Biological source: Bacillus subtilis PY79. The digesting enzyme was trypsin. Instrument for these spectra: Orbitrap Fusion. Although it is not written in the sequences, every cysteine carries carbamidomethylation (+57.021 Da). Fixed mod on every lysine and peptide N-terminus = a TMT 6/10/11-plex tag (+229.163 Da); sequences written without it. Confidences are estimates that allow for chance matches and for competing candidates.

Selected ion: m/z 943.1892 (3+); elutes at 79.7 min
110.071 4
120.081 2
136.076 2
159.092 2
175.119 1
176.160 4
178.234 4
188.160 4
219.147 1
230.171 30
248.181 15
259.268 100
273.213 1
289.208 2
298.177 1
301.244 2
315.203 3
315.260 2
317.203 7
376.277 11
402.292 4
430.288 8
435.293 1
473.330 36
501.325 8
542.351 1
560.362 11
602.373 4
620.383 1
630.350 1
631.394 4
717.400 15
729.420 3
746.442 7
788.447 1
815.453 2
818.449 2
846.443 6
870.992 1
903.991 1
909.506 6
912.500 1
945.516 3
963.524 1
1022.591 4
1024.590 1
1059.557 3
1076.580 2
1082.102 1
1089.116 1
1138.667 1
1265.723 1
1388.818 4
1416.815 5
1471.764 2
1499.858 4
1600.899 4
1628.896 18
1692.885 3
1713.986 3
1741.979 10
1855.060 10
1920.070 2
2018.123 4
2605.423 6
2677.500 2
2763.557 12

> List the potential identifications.
SLATN(+0.98)EVNKM(+15.99)EILYWSPK
Conf.: 99%

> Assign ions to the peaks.
376.28 is y1, 473.33 is y2, 560.36 is y3, 746.44 is y4, 909.51 is y5, 1022.59 is y6, 317.20 is b1, 430.29 is b2, 501.33 is b3, 602.37 is b4, 717.40 is b5, 846.44 is b6, 945.52 is b7, 1059.56 is b8, 1416.82 is b9, 1692.89 is b11, 542.35 is y3-H2O, 729.42 is y4-NH3, 1499.86 is b10-CH4SO, 1628.90 is b11-CH4SO, 1741.98 is b12-CH4SO, 1855.06 is b13-CH4SO, 2018.12 is b14-CH4SO, 289.21 is a1, 402.29 is a2, 818.45 is a6, 1388.82 is a9, 136.08 is immonium Y, 159.09 is immonium W, 230.17 is whole tag

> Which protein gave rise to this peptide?
Putative acetyltransferase YjbC (yjbC, O31601), residues 121 to 138.